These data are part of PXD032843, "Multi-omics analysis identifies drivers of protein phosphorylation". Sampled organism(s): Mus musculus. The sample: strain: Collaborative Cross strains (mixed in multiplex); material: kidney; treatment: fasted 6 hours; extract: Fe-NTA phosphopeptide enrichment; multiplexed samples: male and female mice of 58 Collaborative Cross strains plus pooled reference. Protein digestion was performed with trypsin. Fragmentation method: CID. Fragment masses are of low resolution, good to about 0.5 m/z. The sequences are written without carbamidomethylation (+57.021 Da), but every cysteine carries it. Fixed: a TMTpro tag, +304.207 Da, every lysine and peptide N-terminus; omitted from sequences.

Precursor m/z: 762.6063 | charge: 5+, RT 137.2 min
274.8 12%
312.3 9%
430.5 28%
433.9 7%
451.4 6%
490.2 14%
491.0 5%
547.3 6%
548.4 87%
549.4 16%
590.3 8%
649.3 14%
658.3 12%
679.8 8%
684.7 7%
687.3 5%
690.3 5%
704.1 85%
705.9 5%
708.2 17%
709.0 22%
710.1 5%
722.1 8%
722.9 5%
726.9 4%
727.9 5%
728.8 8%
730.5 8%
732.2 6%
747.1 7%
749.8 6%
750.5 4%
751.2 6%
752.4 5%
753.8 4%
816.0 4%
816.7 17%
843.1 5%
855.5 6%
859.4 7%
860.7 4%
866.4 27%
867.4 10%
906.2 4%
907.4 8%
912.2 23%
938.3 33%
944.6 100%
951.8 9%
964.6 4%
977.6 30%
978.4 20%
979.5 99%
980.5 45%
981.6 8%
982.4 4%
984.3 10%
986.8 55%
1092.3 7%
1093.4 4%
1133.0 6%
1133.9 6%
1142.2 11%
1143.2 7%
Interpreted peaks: y24 3+ at 944.6, b6 at 979.5, y2 at 548.4, b6 isotope at 980.5, y5 2+ at 430.5, b5 at 866.4, y2 isotope at 549.4, y3 at 649.3, b6 2+ at 490.2, y2 2+ at 274.8, b5 isotope at 867.4, b3 at 590.3, y5 at 859.4, y1 at 451.4
Proposed sequence: GLDFEIPPPSPPLNLHELSGPAEGT(ph)PLTPK - fair, 65% or GLDFEIPPPS(ph)PPLNLHELSGPAEGTPLTPK - speculative, 15% or GLDFEIPPPSPPLNLHELS(ph)GPAEGTPLTPK - speculative, 5%
From protein: SRC kinase signaling inhibitor 1 (Srcin1, Q9QWI6)
Protein's organism: Mus musculus